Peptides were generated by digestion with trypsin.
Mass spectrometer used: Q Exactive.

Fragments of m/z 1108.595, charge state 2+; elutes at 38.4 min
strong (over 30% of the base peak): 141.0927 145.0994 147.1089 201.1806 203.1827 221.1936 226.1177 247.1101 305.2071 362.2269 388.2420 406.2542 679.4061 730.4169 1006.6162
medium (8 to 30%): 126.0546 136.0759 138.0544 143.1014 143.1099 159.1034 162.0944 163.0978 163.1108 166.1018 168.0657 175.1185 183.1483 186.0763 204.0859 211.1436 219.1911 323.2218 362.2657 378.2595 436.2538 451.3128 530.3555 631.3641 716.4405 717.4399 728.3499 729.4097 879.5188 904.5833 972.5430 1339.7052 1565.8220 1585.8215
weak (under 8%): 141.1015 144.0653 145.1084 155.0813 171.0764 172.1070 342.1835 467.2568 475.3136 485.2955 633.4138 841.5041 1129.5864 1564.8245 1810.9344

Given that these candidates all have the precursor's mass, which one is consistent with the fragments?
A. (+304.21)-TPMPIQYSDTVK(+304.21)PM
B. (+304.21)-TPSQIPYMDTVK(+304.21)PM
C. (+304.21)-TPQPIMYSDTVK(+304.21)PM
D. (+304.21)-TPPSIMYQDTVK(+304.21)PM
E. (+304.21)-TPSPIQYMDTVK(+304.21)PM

C: (+304.21)-TPQPIMYSDTVK(+304.21)PM. Matched b and y ions: 6 for A, 5 for B, 9 for C, 5 for D and 5 for E.

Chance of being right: 99%
Marked peaks:
247.11	y2
679.41	y3
879.52	y5
1585.82	y11
1810.93	y13
406.25	b1
631.36	b3
841.50	b5
972.54	b6
485.30	b2-H2O
378.26	a1
475.31	a2
136.08	Y immonium